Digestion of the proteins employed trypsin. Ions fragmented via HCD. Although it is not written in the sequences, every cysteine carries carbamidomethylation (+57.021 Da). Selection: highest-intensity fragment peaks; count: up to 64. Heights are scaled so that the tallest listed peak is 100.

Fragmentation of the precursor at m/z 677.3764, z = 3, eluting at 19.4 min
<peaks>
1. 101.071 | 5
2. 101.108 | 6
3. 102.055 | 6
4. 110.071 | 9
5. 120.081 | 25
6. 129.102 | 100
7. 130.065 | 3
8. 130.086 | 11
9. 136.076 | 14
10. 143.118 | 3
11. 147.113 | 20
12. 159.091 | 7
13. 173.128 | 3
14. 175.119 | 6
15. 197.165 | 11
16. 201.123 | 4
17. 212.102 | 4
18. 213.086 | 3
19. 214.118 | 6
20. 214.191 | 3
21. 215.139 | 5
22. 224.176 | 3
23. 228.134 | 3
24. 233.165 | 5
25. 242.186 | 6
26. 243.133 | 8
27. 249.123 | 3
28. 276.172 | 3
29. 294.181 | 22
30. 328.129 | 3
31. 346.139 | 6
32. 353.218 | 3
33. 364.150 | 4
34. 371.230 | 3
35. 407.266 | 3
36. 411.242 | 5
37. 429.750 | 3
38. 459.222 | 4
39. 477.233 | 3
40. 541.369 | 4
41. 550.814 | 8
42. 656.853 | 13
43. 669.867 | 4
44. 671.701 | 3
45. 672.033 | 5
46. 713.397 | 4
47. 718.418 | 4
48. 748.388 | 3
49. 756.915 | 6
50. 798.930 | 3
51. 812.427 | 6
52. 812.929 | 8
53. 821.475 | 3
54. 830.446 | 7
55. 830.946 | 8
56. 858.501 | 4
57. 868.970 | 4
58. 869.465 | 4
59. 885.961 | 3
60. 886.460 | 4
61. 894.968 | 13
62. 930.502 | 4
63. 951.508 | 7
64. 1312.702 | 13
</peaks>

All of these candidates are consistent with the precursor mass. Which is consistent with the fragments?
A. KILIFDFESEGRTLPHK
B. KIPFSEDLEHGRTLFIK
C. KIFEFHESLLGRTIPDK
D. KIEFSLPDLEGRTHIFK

Answer: D (KIEFSLPDLEGRTHIFK).

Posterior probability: 0.99
Peak assignments:
- 101.11: a1
- 102.06: E immonium
- 110.07: H immonium
- 120.08: F immonium
- 129.10: y1-H2O
- 130.09: y1-NH3
- 147.11: y1
- 173.13: int. SL-CO
- 201.12: int. SL
- 213.09: int. PD
- 214.19: a2
- 215.14: int. IE-CO
- 224.18: b2-H2O
- 242.19: b2
- 243.13: int. IE
- 276.17: y2-H2O
- 294.18: y2
- 346.14: int. EFS-H2O
- 353.22: b3-H2O
- 364.15: int. EFS
- 371.23: b3
- 407.27: y3
- 429.75: y7++
- 477.23: int. IEFS
- 550.81: y9++
- 656.85: y11++
- 671.70: precursor-NH3+++
- 672.03: precursor-NH3+++ 13C
- 713.40: y12++
- 718.42: b6
- 756.92: y13++
- 812.43: b14++
- 812.93: b14++ 13C
- 830.45: y14++
- 830.95: y14++ 13C
- 858.50: y7
- 868.97: b15++
- 869.47: b15++ 13C
- 885.96: y15-H2O++
- 886.46: y15-NH3++
- 894.97: y15++
- 930.50: b8
- 951.51: y16++
- 1312.70: y11